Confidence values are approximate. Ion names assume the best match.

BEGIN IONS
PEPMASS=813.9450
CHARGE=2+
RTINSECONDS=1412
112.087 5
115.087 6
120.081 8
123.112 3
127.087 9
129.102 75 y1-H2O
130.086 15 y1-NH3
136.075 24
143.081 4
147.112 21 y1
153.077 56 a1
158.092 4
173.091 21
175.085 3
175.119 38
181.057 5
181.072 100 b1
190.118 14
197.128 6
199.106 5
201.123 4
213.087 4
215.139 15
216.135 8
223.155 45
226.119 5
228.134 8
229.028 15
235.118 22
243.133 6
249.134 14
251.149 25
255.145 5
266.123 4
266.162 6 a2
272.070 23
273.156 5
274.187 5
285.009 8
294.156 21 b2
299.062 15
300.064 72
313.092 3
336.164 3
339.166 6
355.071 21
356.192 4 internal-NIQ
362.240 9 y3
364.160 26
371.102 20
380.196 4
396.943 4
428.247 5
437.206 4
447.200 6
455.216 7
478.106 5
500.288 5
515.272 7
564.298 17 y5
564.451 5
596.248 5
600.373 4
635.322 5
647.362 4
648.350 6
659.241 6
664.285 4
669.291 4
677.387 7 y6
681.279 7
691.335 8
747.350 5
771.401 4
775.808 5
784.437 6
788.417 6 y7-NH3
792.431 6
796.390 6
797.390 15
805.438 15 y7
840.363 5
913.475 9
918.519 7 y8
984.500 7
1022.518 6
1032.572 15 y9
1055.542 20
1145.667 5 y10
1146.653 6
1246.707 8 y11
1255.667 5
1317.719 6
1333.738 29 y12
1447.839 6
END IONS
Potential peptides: {"[Carbamyl]-HISTLNIQLSDSKK": 0.99}
Error: +1.1 ppm
Intensity explained: 35%
Protein match: Myosin-11 (MYH11, P35749)
Protein positions: 1365-1378
Order not fixed by the main ion series: S10-D11, S12-K13

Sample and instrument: Species sampled: Homo sapiens. Sample conditions: material: lung tissue; clinical group: lung squamous cell carcinoma tumor; method: label-free LC-MS/MS, Q Exactive, basic reversed-phase fractionation; fraction: bRPLC fraction 11. The digest was prepared with trypsin. The technique used to fragment the peptides was HCD.